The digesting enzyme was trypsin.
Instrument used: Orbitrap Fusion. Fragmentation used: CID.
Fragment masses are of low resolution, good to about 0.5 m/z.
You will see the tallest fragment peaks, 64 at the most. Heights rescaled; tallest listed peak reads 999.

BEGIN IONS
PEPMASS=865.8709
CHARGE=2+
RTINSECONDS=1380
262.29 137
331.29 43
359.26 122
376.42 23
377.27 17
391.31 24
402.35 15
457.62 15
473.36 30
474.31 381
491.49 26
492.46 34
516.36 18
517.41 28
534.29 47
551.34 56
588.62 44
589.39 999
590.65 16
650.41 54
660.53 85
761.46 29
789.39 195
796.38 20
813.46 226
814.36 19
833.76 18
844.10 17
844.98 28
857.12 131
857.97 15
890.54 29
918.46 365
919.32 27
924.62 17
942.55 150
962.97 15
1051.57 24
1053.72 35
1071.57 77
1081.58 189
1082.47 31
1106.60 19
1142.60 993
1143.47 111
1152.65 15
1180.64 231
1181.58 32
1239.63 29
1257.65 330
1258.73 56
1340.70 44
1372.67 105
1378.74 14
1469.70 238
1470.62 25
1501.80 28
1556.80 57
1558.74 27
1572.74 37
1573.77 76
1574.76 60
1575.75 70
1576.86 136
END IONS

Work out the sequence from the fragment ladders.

The 2+ precursor at m/z 865.8709 corresponds to a neutral mass of 1729.727 Da.

y ladder as read from the C-terminus, with water plus a proton (19.018) as the base:
y2 262.29: +243.27 = maybe D + Q, or E + N, or G + W, or R + S; order not shown
y3 391.31: +129.02 = E
y4 551.34: +160.03 = C(+57.02)
y5 650.41: +99.07 = V
y6 813.46: +163.05 = Y
y7 942.55: +129.09 = E
y8 1071.57: +129.02 = E
y9 1142.60: +71.03 = A
y10 1257.65: +115.05 = D
y11 1372.67: +115.02 = D
How far from the last y ion to MH+? 358.06 = E with the terminal +229.16

Here is the b series, read from the N-terminus and starting from a proton (1.007):
b1 359.26: +358.25 = E with the terminal +229.16
b2 474.31: +115.05 = D
b3 589.39: +115.08 = D
b4 660.53: +71.14 = A
b5 789.39: +128.86 = E
b6 918.46: +129.07 = E
b7 1081.58: +163.12 = Y
b8 1180.64: +99.06 = V
b9 1340.70: +160.06 = C(+57.02)
b10 1469.70: +129.00 = E
b11 1556.80: +87.10 = S
Last b ion to whole peptide (MH+, less water): 155.92 = R

The matched peptide is [+229.1629]-EDDAEEYVC[+57.0215]ESR, calculated mass 1729.730 Da.

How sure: confident
Matched peaks: 589.39 = b(3), 1142.60 = y(9), 474.31 = b(2), 918.46 = b(6), 1257.65 = y(10), 1469.70 = b(10), 1180.64 = b(8), 813.46 = y(6), 789.39 = b(5), 1081.58 = b(7), 942.55 = y(7), 262.29 = y(2), 857.12 = parent-18^2+, 359.26 = b(1), 1143.47 = y(9) isotope, 1372.67 = y(11), 660.53 = b(4), 1071.57 = y(8), 1556.80 = b(11), 1258.73 = y(10) isotope, 551.34 = y(4), 650.41 = y(5), 534.29 = y(4)-17, 1340.70 = b(9), 331.29 = a(1), 1181.58 = b(8) isotope, 1082.47 = b(7) isotope, 890.54 = a(6), 1239.63 = y(10)-18, 761.46 = a(5), 919.32 = b(6) isotope, 1470.62 = b(10) isotope, 391.31 = y(3), 814.36 = y(6) isotope